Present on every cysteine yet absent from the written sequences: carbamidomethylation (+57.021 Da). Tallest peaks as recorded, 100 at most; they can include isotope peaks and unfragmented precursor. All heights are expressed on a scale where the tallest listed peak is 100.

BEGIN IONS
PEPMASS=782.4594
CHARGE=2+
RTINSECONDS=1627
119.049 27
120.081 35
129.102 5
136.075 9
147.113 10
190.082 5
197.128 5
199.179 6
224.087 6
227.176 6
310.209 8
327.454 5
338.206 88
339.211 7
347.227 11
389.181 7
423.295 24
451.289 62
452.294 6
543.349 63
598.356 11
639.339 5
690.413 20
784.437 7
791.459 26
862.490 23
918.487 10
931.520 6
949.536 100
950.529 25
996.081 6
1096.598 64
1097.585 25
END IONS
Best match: QILLFSATFPVTVK
How sure: 99%
Modified residues: none
Chemical formula: C76H122N16O19
Matched intensity: 76%
Backbone bonds with an ion: 8 of 13
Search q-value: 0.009
From protein: Probable ATP-dependent RNA helicase ddx6 (ddx6, Q54E49)
Protein positions: 224-237
Protein's organism: Dictyostelium discoideum
Fragment annotation: y1 at 147.113, y3 at 347.227, y5 at 543.349, y6 at 690.413, y7 at 791.459, y8 at 862.490, y9 at 949.536, y10 at 1096.598, y1-H2O at 129.102, y9-H2O at 931.520, b3-NH3 at 338.206, b4-NH3 at 451.289, b5-NH3 at 598.356, internal PV at 197.128, internal IL-CO at 199.179, internal IL at 227.176, imm(F) at 120.081, b3-NH3 isotope at 339.211, b4-NH3 isotope at 452.294

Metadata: Species in the dataset: Dictyostelium discoideum and Salmonella enterica subsp. enterica serovar Typhimurium str. 14028S. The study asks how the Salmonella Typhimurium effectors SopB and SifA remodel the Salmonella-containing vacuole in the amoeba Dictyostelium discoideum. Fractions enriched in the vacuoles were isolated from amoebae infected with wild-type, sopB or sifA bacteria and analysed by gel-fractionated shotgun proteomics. Sample details: fraction: gel slice 6. The proteins had been digested by trypsin. How were the spectra acquired? On Q Exactive, using HCD.